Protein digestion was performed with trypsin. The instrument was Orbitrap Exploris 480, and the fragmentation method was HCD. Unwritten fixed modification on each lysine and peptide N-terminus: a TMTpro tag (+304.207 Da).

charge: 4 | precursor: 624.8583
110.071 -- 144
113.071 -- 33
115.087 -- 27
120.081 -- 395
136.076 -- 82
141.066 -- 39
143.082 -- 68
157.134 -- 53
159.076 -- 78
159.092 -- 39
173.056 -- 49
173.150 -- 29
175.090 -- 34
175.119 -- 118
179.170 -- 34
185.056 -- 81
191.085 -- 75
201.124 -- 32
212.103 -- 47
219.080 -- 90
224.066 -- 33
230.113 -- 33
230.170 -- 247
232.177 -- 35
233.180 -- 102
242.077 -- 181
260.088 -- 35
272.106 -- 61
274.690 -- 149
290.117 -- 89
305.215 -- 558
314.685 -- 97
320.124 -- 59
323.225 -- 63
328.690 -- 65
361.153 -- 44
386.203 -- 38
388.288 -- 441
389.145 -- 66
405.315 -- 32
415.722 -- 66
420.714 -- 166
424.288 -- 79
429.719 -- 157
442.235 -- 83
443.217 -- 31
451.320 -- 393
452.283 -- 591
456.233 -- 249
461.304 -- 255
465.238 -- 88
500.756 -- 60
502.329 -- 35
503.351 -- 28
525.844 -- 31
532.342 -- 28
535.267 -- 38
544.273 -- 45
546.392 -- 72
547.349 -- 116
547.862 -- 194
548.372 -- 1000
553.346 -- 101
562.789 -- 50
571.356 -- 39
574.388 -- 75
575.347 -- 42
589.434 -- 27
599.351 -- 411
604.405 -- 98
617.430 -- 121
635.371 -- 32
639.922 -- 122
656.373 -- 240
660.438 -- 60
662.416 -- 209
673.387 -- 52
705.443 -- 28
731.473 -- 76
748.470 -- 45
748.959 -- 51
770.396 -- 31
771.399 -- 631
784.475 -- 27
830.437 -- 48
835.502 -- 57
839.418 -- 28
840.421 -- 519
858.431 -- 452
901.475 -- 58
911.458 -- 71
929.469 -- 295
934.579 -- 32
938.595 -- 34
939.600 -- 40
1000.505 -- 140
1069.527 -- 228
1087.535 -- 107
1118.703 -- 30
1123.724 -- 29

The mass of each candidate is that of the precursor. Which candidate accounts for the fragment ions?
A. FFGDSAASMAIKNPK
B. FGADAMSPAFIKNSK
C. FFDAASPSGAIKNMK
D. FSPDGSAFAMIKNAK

A
Matched fragment ions of the b and y series: 18 for A, 2 for B, 3 for C and 2 for D.

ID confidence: almost certain, 99%
Peak labels:
y1: 451.32
y2: 548.37
y2(2+): 274.69
y3: 662.42
y4(2+): 547.86
y5(2+): 604.41
y6(2+): 639.92
y7(2+): 705.44
y8(2+): 748.96
y9(2+): 784.48
b1: 452.28
b2: 599.35
b3: 656.37
b4: 771.40
b5: 858.43
b6: 929.47
b7: 1000.51
b8: 1087.54
b5-18: 840.42
b6-18: 911.46
b8-18: 1069.53
a1: 424.29
a2: 571.36
a5: 830.44
a6: 901.48
int. AA-28: 115.09
int. SA-18: 141.07
int. AA: 143.08
int. SA: 159.08
int. GD: 173.06
int. SM-28: 191.09
int. NP: 212.10
int. SM: 219.08
int. SAA: 230.11
int. GDS-18: 242.08
int. GDS: 260.09
int. ASM-18: 272.11
int. ASM: 290.12
int. FGD: 320.12
int. AASM: 361.15
int. IK: 546.39
int. KN: 547.35
int. AIK: 617.43
int. IKN: 660.44
int. AIKN: 731.47
int. MAIK: 748.47
imm F: 120.08
intact tag: 305.22